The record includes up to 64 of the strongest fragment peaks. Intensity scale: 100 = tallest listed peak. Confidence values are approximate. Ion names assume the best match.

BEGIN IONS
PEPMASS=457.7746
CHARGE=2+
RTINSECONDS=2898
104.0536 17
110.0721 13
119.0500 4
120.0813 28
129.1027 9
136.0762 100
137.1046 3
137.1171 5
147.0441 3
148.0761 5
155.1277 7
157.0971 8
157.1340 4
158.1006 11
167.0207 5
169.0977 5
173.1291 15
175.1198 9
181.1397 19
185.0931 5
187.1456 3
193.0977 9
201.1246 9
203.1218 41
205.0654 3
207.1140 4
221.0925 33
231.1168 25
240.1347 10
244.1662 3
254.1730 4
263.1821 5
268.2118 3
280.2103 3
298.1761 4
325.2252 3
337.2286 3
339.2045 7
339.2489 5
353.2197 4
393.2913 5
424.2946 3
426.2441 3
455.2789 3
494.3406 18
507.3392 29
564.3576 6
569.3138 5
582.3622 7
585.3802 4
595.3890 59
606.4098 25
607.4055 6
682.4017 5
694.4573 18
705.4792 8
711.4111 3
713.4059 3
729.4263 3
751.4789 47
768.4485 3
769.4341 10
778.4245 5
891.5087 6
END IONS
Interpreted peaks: 136.0762 imm Y | 595.3890 y5 | 751.4789 y7 | 221.0925 b2 | 181.1397 y1 | 694.4573 y6 | 494.3406 y4 | 173.1291 internal-VT-CO | 201.1246 internal-VT | 129.1027 internal-GV-CO | 193.0977 a2 | 157.0971 internal-GV | 393.2913 y3 | 263.1821 y2-NH3 | 280.2103 y2
Top candidate: YGVTTIVR(+6.02)
Probability correct: 50%
Also possible: YGVTTLVR(+6.02) [50%]
Mass alone cannot separate the I and L versions.
Measured neutral mass: 913.535 Da

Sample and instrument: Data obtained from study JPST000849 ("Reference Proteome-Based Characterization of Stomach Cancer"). This sample is of Homo sapiens origin. Experimental condition: strain: SNU-16; material: cells; health: stomach cancer; fraction: fraction 6. The peptides result from digestion with trypsin. Spectra were acquired by HCD fragmentation; the instrument was Q Exactive.